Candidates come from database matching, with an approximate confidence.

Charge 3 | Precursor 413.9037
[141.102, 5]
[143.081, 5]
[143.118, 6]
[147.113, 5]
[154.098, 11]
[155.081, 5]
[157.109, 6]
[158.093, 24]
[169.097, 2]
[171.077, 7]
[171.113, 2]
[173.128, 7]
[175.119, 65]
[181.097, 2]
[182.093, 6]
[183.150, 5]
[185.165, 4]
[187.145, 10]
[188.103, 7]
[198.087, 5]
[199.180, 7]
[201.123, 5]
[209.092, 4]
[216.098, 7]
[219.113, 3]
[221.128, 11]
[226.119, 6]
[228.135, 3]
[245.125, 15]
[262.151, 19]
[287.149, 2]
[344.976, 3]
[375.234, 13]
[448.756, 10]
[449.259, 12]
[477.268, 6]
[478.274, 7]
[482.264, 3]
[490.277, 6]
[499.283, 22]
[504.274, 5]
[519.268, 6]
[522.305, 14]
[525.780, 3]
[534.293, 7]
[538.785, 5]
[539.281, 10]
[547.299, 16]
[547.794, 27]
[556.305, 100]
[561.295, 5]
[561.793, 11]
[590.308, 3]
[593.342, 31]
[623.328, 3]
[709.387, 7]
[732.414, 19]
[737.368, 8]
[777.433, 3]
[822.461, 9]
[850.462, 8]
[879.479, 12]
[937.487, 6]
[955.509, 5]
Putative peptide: KNTFRAFISR
Certainty: confident, 99%
Elemental formula: C56H90N18O14 | Bonds covered: 8 of 9 | Protein match: Vanin 2 (VNN1, A0A5F5Q314) | Protein positions: 334-343 | Precursor neutral mass: 1238.689 Da | Order not fixed by the main ion series: F4-R5
Peaks accounted for:
157.109: y1-H2O
158.093: y1-NH3
173.128: int. IS-CO
175.119: y1
188.103: int. NT-CO
198.087: int. NT-H2O
201.123: int. IS
216.098: int. NT
219.113: int. AF
226.119: b2-NH3
245.125: y2-NH3
262.151: y2
375.234: y3
448.756: y7²⁺
449.259: y7²⁺ 13C
490.277: y8-H2O²⁺
499.283: y8²⁺
519.268: int. NTFR
522.305: y4
547.299: y9-H2O²⁺
547.794: y9-NH3²⁺
556.305: y9²⁺
593.342: y5
732.414: y6-NH3
879.479: y7-NH3

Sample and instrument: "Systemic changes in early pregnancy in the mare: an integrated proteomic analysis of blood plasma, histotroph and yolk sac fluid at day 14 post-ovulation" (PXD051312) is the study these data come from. The material is from Equus caballus. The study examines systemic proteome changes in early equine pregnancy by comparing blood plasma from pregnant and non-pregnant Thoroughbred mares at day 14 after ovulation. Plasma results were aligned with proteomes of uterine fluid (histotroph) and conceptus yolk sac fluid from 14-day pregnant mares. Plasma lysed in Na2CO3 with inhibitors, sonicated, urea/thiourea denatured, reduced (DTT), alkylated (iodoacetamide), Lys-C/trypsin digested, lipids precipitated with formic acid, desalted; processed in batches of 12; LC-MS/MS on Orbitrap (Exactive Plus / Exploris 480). Cleavage enzyme: trypsin. Which fragmentation method? HCD.